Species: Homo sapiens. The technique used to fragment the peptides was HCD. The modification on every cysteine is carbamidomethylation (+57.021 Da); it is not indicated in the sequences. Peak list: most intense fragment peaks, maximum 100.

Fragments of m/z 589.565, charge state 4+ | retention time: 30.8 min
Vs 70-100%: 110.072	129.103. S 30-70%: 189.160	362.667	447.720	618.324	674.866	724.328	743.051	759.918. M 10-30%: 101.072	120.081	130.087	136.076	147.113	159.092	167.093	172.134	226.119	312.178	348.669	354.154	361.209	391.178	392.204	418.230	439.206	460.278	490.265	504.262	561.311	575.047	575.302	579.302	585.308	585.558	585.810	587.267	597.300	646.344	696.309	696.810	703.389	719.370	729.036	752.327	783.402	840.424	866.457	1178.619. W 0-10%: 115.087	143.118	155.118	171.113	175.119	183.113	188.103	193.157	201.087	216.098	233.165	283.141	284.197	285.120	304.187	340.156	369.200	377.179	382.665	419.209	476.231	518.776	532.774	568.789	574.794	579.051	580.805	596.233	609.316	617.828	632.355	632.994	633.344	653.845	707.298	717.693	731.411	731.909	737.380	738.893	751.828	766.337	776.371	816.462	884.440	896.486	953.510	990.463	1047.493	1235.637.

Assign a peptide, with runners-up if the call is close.
1) KAEEEHLGILGPQLHADVGDKV | 99%

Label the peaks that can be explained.
- y3, 361.209
- y4, 418.230
- y8, 840.424
- y9, 953.510
- y11, 1178.619
- y12, 1235.637
- y12(2+), 618.324
- y13(2+), 674.866
- y14(2+), 731.411
- y15(2+), 759.918
- y16(2+), 816.462
- y18(3+), 633.344
- y20(3+), 719.370
- y21(3+), 743.051
- b5, 587.267
- b6, 724.328
- b6(2+), 362.667
- b7(2+), 419.209
- b8(2+), 447.720
- b9(2+), 504.262
- y10-NH3(2+), 532.774
- y12-H2O(2+), 609.316
- b2-NH3, 183.113
- b6-NH3, 707.298
- b6-NH3(2+), 354.154
- b8-NH3(2+), 439.206
- b11-NH3(2+), 580.805
- parent-NH3(4+), 585.308
- internal GPQ, 283.141
- internal LGI, 284.197
- imm Q, 101.072
- imm H, 110.072
- parent-NH3(4+) M+1, 585.558
- parent-NH3(4+) M+2, 585.810
- y14(2+) M+1, 731.909

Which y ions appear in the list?
y3, y4, y8, y9, y11, y12, y13, y14, y15, y16, y18, y20 and y21.

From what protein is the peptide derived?
Ceruloplasmin (CP, P00450), residues 799 to 820.